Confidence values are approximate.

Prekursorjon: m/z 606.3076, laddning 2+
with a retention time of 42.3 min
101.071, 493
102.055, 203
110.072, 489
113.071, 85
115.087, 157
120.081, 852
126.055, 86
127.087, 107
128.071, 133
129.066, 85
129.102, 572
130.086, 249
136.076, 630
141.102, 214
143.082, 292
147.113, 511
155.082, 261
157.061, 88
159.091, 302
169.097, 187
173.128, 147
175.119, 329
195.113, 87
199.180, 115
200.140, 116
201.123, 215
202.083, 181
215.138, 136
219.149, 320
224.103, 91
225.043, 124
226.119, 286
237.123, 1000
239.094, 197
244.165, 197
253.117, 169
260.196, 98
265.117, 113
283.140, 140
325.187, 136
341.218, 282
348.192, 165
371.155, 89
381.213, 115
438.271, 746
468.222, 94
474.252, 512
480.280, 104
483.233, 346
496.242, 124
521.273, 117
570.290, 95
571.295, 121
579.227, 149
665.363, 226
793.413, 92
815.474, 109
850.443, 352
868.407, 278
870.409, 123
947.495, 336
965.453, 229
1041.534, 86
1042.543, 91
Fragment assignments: 101.07 Q immonium, 120.08 F immonium, 129.10 y1-H2O, 130.09 y1-NH3, 136.08 Y immonium, 147.11 y1, 237.12 a2, 265.12 b2, 283.14 PGQ internal, 381.21 y3, 468.22 PGQGQ internal, 474.25 y9(2+), 480.28 y4, 665.36 y6, 793.41 y7, 850.44 y8, 947.50 y9
Assignment: TYPGQGQVSFK [very strong, 99%]
Molecular formula: C55H82N14O17
Calculated mass: 1210.5982 Da
Bond coverage: 7 of 10
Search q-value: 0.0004
Measured neutral mass: 1210.601 Da
Residues whose order the peaks leave open: T1-Y2, G6-Q7, S9-F10

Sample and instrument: The sample originates from Drosophila melanogaster. The peptides result from digestion with trypsin. Note that the data were acquired on Q Exactive with HCD fragmentation.